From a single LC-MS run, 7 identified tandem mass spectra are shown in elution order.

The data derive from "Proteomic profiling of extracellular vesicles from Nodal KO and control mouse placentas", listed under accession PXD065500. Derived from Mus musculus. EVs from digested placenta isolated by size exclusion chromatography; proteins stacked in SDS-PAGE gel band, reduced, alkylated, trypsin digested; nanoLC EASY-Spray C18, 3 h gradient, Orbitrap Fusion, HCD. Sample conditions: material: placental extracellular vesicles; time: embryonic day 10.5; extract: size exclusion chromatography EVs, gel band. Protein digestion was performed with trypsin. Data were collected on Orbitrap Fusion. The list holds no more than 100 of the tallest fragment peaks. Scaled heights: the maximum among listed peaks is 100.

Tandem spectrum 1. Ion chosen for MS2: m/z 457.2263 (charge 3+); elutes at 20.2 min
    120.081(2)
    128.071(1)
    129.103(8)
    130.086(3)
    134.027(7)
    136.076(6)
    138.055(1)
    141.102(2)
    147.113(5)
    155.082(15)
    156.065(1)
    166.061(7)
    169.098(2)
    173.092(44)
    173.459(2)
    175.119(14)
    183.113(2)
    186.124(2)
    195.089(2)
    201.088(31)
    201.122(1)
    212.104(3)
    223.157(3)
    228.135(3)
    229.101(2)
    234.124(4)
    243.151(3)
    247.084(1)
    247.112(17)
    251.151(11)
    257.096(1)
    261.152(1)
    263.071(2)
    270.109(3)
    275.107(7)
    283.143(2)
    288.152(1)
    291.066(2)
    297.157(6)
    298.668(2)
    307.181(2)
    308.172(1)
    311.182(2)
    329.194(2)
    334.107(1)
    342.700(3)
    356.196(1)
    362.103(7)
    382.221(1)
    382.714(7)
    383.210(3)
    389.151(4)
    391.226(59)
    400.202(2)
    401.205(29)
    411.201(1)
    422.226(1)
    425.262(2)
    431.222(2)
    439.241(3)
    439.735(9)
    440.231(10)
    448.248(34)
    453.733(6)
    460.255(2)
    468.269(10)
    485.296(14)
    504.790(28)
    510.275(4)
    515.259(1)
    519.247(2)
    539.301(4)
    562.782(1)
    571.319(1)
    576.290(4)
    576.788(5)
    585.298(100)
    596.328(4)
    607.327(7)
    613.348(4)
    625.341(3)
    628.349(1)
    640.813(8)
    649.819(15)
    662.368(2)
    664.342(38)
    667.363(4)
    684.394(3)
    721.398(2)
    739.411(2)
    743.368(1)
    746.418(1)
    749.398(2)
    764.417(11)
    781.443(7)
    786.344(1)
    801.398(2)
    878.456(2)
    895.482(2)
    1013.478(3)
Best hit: AEC[+58.0055]LNPAQPGRR
Confidence: 0.90
Fragment annotation: {"141.10": "PA-CO internal", "155.08": "PG internal", "169.10": "PA internal", "173.09": "a_2", "175.12": "y_1", "201.09": "b_2", "212.10": "NP internal", "228.14": "LN internal", "243.15": "y_4++", "247.11": "C[+58.0055]L-CO internal", "263.07": "EC[+58.0055]-CO internal", "275.11": "C[+58.0055]L internal", "283.14": "NPA internal", "291.07": "EC[+58.0055] internal", "297.16": "PAQ internal", "298.67": "y_5-NH3++", "307.18": "y_5++", "311.18": "PGR internal", "334.11": "a_3", "342.70": "y_6++", "362.10": "b_3", "382.71": "y_7-NH3++", "383.21": "y_7-NH3++ isotope", "389.15": "C[+58.0055]LN internal", "391.23": "y_7++", "411.20": "NPAQ internal", "439.24": "QPGR internal", "439.74": "y_8-NH3++", "440.23": "y_8-NH3++ isotope", "448.25": "y_8++", "468.27": "y_4-NH3", "485.30": "y_4", "504.79": "y_9++", "576.79": "y_10-NH3++", "585.30": "y_10++", "596.33": "y_5-NH3", "640.81": "y_11-H2O++", "649.82": "y_11++", "667.36": "y_6-NH3", "684.39": "y_6", "764.42": "y_7-NH3", "781.44": "y_7", "878.46": "y_8-NH3", "895.48": "y_8"}
Likely interfering peptide: IHGFSPTR/2 at m/z 457.75, with b_2 251.15, b_3 308.17, y_4 460.26, y_5 607.33, y_6 664.34, y_7 801.40

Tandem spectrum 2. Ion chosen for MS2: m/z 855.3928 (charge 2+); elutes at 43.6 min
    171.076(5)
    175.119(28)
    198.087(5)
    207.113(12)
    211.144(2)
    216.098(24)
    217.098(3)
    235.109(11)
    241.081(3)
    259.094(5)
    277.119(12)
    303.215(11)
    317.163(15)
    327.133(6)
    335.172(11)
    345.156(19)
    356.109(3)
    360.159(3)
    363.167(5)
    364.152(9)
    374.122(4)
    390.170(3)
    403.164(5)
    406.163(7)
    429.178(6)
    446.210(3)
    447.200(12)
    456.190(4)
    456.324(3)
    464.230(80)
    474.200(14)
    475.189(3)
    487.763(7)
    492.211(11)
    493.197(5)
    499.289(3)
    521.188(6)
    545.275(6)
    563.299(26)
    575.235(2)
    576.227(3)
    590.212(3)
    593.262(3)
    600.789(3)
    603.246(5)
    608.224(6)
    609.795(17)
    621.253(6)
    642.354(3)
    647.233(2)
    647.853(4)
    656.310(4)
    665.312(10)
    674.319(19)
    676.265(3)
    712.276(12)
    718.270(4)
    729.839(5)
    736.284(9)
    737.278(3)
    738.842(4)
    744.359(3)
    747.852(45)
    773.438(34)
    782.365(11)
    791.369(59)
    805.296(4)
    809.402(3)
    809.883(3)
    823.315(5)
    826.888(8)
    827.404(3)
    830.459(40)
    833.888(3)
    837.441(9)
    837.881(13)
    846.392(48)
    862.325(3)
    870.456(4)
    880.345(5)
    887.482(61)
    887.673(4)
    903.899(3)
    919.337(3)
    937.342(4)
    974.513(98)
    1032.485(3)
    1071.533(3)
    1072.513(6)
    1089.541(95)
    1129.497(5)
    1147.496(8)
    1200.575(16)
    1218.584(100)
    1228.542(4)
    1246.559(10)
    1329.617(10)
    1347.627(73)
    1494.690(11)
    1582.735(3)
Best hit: GASFEEDSGGPLVC[+58.0055]KR
Confidence: 0.90
Fragment annotation: {"175.12": "y_1", "198.09": "b_3-H2O", "207.11": "SF-CO internal", "211.14": "PL internal", "216.10": "b_3", "217.10": "SF-H2O internal", "235.11": "SF internal", "241.08": "EE-H2O internal", "259.09": "EE internal", "277.12": "FE internal", "303.22": "y_2", "335.17": "a_4", "345.16": "b_4-H2O", "356.11": "EED-H2O internal", "363.17": "b_4", "364.15": "SFE internal", "374.12": "EED internal", "406.16": "FEE internal", "447.20": "y_3-NH3", "464.23": "y_3", "474.20": "b_5-H2O", "487.76": "y_9++", "492.21": "b_5", "493.20": "SFEE internal", "521.19": "FEED internal", "545.28": "y_10++", "563.30": "y_4", "593.26": "a_6", "600.79": "y_11-H2O++", "603.25": "b_6-H2O", "609.80": "y_11++", "621.25": "b_6", "665.31": "y_12-H2O++", "674.32": "y_12++", "718.27": "b_7-H2O", "736.28": "b_7", "737.28": "b_7 isotope", "738.84": "y_13-H2O++", "747.85": "y_13++", "773.44": "y_6", "782.37": "y_14-H2O++", "791.37": "y_14++", "805.30": "b_8-H2O", "823.32": "b_8", "826.89": "y_15++", "830.46": "y_7", "846.39": "p-H2O++", "862.33": "b_9-H2O", "870.46": "y_8-NH3", "880.35": "b_9", "887.48": "y_8", "974.51": "y_9", "1071.53": "y_10-H2O", "1072.51": "y_10-NH3", "1089.54": "y_10", "1147.50": "b_12", "1200.58": "y_11-H2O", "1218.58": "y_11", "1246.56": "b_13", "1329.62": "y_12-H2O", "1347.63": "y_12", "1494.69": "y_13"}

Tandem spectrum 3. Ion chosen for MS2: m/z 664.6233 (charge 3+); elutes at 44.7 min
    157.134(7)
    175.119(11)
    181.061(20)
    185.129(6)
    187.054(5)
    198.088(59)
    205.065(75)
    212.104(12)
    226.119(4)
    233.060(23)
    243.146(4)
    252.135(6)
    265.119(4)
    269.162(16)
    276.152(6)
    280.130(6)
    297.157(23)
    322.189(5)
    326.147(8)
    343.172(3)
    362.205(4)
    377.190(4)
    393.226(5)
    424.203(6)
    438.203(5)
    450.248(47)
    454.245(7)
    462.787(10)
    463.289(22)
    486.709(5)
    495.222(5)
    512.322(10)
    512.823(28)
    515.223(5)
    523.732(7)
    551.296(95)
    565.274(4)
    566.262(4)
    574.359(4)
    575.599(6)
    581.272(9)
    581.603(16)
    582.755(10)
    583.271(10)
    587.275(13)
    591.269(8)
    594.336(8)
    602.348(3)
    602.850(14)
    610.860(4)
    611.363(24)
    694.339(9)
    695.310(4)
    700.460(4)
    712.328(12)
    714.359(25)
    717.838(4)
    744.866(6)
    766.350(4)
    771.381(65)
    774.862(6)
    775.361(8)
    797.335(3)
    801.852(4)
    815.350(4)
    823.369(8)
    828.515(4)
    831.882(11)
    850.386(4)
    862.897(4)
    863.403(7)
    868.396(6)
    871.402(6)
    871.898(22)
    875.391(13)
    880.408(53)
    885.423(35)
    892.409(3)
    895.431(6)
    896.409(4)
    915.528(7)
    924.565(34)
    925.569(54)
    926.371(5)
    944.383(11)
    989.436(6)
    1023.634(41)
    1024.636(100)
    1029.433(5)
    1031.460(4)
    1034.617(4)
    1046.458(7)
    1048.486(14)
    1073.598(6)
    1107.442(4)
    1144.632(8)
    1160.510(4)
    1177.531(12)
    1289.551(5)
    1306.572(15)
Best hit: C[+58.0055]APNNKEEYNGYTGAFR
Confidence: 0.90
Fragment annotation: {"175.12": "y_1", "205.07": "a_2", "212.10": "PN internal", "233.06": "b_2", "243.15": "NK internal", "265.12": "YT internal", "276.15": "y_5++", "322.19": "y_2", "326.15": "PNN internal", "377.19": "y_7-H2O++", "393.23": "y_3", "450.25": "y_4", "454.25": "PNNK internal", "551.30": "y_5", "587.28": "y_15+++", "712.33": "PNNKEE internal", "714.36": "y_6", "717.84": "y_12++", "766.35": "y_13-NH3++", "771.38": "y_7", "774.86": "y_13++", "775.36": "y_13++ isotope", "797.34": "b_7-H2O", "823.37": "y_14-NH3++", "831.88": "y_14++", "868.40": "y_8-NH3", "871.40": "y_15-H2O++", "871.90": "y_15-NH3++", "880.41": "y_15++", "885.42": "y_8", "926.37": "b_8-H2O", "944.38": "b_8", "1031.46": "y_9-NH3", "1048.49": "y_9", "1107.44": "b_9", "1160.51": "y_10-NH3", "1177.53": "y_10", "1289.55": "y_11-NH3", "1306.57": "y_11"}
Likely interfering peptide: AIAGTGANVIVTGGK/2 at m/z 664.88, with b_2 185.13, y_4 362.21, y_6 574.36, y_10 915.53, y_12 1073.60, y_13 1144.63

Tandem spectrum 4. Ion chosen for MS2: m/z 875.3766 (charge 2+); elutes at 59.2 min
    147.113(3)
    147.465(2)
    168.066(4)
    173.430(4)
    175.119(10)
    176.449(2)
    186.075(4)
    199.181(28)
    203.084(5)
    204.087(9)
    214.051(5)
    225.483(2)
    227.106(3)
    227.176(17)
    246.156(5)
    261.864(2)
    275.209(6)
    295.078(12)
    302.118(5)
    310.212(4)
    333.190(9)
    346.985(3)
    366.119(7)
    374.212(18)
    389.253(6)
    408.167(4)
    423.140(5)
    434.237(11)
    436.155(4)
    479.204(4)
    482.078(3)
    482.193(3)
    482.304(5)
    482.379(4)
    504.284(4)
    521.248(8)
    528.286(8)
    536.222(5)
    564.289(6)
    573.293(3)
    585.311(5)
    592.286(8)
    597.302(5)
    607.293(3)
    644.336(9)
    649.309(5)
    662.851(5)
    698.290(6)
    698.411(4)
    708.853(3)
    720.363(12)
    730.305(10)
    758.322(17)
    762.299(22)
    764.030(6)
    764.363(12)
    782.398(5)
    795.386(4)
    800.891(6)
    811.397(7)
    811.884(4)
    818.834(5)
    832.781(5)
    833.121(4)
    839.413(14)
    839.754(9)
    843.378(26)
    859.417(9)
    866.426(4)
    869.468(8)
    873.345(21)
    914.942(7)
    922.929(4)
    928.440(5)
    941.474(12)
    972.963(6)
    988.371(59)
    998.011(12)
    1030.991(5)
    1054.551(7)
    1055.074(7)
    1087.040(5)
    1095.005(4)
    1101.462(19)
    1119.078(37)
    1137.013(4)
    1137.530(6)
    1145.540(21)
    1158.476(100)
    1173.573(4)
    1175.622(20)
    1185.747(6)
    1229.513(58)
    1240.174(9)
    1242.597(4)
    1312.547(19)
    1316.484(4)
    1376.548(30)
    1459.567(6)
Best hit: LLM[+15.9949]M[+15.9949]AGIDDC[+58.0055]YTSAR
Confidence: 0.90
Fragment annotation: {"175.12": "y_1", "199.18": "a_2", "227.18": "b_2", "246.16": "y_2", "295.08": "M[+15.9949]M[+15.9949] internal", "310.21": "b_3-CH4SO", "333.19": "y_3", "366.12": "M[+15.9949]M[+15.9949]A internal", "374.21": "b_3", "408.17": "LM[+15.9949]M[+15.9949] internal", "423.14": "M[+15.9949]M[+15.9949]AG internal", "434.24": "y_4", "479.20": "LM[+15.9949]M[+15.9949]A internal", "521.25": "b_4", "528.29": "b_5-CH4SO", "564.29": "a_5", "585.31": "b_6-CH4SO", "592.29": "b_5", "597.30": "y_5", "649.31": "b_6", "730.31": "y_13-CH4SO++", "758.32": "y_6", "762.30": "y_13++", "818.83": "y_14++", "843.38": "p-CH4SO++", "859.42": "b_8-H2O", "873.35": "y_7", "928.44": "b_9-CH4SO", "988.37": "y_8", "1101.46": "y_9", "1158.48": "y_10", "1229.51": "y_11", "1312.55": "y_12-CH4SO", "1376.55": "y_12"}

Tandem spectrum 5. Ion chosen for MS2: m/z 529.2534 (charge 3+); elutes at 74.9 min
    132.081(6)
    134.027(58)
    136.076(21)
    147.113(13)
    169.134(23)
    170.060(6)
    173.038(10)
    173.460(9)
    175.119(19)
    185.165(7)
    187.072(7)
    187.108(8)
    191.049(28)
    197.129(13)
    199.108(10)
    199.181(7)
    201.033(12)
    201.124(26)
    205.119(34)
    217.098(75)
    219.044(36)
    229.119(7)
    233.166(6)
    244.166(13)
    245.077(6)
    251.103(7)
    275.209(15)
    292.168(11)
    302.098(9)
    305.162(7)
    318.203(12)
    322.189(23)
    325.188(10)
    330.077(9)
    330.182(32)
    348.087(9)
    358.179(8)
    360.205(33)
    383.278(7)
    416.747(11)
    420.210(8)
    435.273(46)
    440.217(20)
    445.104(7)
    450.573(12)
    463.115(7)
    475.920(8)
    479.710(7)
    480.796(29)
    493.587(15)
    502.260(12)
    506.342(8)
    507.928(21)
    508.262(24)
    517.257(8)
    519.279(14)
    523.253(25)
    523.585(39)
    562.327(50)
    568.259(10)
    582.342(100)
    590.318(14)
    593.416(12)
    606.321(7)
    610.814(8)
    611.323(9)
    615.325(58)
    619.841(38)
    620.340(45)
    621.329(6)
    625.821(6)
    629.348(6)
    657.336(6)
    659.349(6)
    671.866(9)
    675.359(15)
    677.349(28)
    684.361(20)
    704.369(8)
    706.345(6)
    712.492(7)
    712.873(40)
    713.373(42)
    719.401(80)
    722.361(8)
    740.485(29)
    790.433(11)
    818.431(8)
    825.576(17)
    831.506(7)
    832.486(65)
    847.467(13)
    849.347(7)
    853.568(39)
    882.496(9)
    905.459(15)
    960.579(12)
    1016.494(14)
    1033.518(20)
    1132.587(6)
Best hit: C[+58.0055]GEDYKLHFIFR
Confidence: 0.90
Fragment annotation: {"134.03": "a_1", "136.08": "imm. Y", "175.12": "y_1", "187.07": "GE internal", "191.05": "a_2", "201.03": "b_2-H2O", "219.04": "b_2", "245.08": "ED internal", "292.17": "YK internal", "302.10": "GED internal", "305.16": "y_2-NH3", "322.19": "y_2", "330.08": "b_3-H2O", "348.09": "b_3", "360.21": "y_5++", "416.75": "y_6++", "435.27": "y_3", "445.10": "b_4-H2O", "463.12": "b_4", "480.80": "y_7++", "523.25": "p-H2O+++", "523.59": "p-NH3+++", "562.33": "y_8++", "582.34": "y_4", "611.32": "y_9-NH3++", "619.84": "y_9++", "620.34": "y_9++ isotope", "675.36": "y_10-H2O++", "684.36": "y_10++", "712.87": "y_11++", "713.37": "y_11++ isotope", "719.40": "y_5", "832.49": "y_6", "849.35": "b_7-H2O", "960.58": "y_7"}

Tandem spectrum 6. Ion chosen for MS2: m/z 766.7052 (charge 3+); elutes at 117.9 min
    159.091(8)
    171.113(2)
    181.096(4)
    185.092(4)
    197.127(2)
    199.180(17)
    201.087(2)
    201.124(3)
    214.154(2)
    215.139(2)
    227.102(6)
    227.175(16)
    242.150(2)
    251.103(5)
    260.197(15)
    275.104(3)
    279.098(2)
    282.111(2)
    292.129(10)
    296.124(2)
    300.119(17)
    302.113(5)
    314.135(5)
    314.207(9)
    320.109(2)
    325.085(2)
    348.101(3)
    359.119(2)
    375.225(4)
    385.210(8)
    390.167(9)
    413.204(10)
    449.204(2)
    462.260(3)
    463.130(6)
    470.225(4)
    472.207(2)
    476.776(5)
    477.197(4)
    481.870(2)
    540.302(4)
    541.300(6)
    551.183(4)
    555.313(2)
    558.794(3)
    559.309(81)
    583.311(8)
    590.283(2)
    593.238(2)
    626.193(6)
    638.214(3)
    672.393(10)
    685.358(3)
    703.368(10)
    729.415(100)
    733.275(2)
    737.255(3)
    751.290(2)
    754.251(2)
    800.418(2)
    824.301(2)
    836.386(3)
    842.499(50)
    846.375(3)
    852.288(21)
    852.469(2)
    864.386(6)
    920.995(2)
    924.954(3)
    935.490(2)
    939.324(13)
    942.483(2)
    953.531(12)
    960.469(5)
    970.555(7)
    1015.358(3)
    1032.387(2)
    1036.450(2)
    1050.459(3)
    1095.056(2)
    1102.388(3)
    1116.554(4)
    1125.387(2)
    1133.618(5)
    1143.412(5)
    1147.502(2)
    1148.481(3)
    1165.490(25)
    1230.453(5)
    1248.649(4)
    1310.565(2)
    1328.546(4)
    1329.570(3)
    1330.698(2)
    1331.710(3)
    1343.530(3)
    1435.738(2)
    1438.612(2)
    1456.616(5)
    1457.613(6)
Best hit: ILSPEYC[+58.0055]WDYQIGLPSDIK
Confidence: 0.90
Fragment annotation: {"159.09": "imm. W", "171.11": "IG internal", "185.09": "SP internal", "199.18": "a_2", "201.12": "LS internal", "214.15": "QI-CO internal", "227.10": "PE internal", "227.18": "b_2", "242.15": "QI internal", "251.10": "DY-CO internal", "260.20": "y_2", "279.10": "DY internal", "282.11": "PSD-H2O internal", "292.13": "YQ internal", "296.12": "SPE-H2O internal", "300.12": "PSD internal", "302.11": "WD internal", "314.14": "SPE internal", "314.21": "b_3", "320.11": "C[+58.0055]W-CO internal", "325.09": "YC[+58.0055] internal", "348.10": "C[+58.0055]W internal", "375.23": "y_3", "390.17": "PEY internal", "413.20": "LPSD internal", "462.26": "y_4", "463.13": "C[+58.0055]WD internal", "476.78": "y_9-H2O++", "477.20": "SPEY internal", "540.30": "b_5", "541.30": "y_5-H2O", "551.18": "PEYC[+58.0055] internal", "558.79": "y_10-NH3++", "559.31": "y_5", "593.24": "WDYQ internal", "626.19": "YC[+58.0055]WD internal", "672.39": "y_6", "685.36": "b_6-H2O", "703.37": "b_6", "729.42": "y_7", "737.26": "PEYC[+58.0055]W internal", "836.39": "a_7", "842.50": "y_8", "846.38": "b_7-H2O", "852.29": "PEYC[+58.0055]WD internal", "864.39": "b_7", "953.53": "y_9-NH3", "970.56": "y_9", "1050.46": "b_8", "1133.62": "y_10", "1165.49": "b_9", "1248.65": "y_11", "1328.55": "b_10", "1329.57": "b_10 isotope", "1438.61": "b_11-H2O", "1456.62": "b_11", "1457.61": "b_11 isotope"}

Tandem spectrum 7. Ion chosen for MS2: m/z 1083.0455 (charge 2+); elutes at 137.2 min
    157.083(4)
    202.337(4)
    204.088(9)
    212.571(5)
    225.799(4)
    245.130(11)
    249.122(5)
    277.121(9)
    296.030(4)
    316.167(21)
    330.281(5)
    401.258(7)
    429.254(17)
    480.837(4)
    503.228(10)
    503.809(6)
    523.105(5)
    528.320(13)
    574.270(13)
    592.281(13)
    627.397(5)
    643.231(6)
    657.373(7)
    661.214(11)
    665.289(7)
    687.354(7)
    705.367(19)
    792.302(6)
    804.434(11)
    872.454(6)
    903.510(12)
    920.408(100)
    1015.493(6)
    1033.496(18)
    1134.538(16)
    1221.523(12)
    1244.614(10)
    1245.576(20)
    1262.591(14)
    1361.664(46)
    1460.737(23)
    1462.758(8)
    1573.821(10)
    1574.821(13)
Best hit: EFPFALVVQTLPGTC[+58.0055]EDLK
Confidence: 0.90
Fragment annotation: {"245.13": "FP internal", "249.12": "a_2", "277.12": "b_2", "316.17": "PFA internal", "429.25": "PFAL internal", "503.23": "b_4-H2O", "528.32": "PFALV internal", "574.27": "b_5-H2O", "592.28": "b_5", "627.40": "PFALVV internal", "661.21": "PGTC[+58.0055]ED internal", "665.29": "y_5", "687.35": "b_6-H2O", "705.37": "b_6", "804.43": "b_7", "903.51": "b_8", "920.41": "y_8", "1015.49": "y_9-H2O", "1033.50": "y_9", "1134.54": "y_10", "1245.58": "y_11-NH3", "1262.59": "y_11", "1361.66": "y_12", "1460.74": "y_13", "1573.82": "y_14", "1574.82": "y_14 isotope"}